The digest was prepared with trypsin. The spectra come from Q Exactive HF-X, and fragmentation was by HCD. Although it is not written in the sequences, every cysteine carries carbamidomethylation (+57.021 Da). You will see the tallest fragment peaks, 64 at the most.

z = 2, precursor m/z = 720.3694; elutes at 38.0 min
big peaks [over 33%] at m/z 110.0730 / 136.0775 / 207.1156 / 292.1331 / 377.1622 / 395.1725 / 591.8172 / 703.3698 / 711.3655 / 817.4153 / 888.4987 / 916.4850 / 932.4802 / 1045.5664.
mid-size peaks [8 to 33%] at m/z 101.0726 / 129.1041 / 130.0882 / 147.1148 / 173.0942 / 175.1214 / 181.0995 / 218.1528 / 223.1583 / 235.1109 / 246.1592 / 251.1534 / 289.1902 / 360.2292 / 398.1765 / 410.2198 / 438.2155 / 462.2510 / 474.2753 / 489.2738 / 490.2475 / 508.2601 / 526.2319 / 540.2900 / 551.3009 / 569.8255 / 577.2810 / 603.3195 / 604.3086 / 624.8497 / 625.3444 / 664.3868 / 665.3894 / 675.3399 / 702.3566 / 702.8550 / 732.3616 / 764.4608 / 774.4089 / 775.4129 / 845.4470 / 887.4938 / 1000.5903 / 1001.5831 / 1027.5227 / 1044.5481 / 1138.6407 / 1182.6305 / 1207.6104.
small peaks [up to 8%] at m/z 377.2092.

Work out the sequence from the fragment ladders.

The neutral mass of the precursor (m/z 720.3694, 2+) is 1438.724 Da.

Here is the y series, read from the C-terminus and starting from water plus a proton (19.018):
y1 175.1214: +156.1036 = R
y2 246.1592: +71.0378 = A
y4 474.2753: +228.1161 = possibly D + L/I, or E + V
y5 603.3195: +129.0442 = E
y6 732.3616: +129.0421 = E
y7 845.4470: +113.0854 = L/I
y8 932.4802: +87.0332 = S
y9 1045.5664: +113.0862 = L/I
y10 1182.6305: +137.0641 = H
Subtract the last y ion from the whole peptide (MH+): 257.10 = possibly A + W, or C(+57.02) + P, or E + Q

b ions in order from the N-terminus, measured from a proton (1.007):
b? 395.1725: +394.1652 = a gap that this step does not resolve
b? 508.2601: +113.0876 = L/I

These steps get as far as [gap 257.10]HLSLEE[gap 228.1161]AR, leaving the gaps open. L = Leu or Ile.

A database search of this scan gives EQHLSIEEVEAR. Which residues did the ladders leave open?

EQ weighs 257.101, for the gap of 257.10.
VE weighs 228.111, for the gap of 228.1161.
The whole peptide comes to 1438.705 Da, against 1438.724 measured.

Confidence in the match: confident
Identified fragments:
101.0726	Imm-Q
110.0730	Imm-H
175.1214	y1
246.1592	y2
377.1622	b3-H2O
395.1725	b3
474.2753	y4
490.2475	b4-H2O
508.2601	b4
577.2810	b5-H2O
591.8172	y10^2+
603.3195	y5
711.3655	precursor-H2O^2+
732.3616	y6
845.4470	y7
932.4802	y8
1045.5664	y9
1182.6305	y10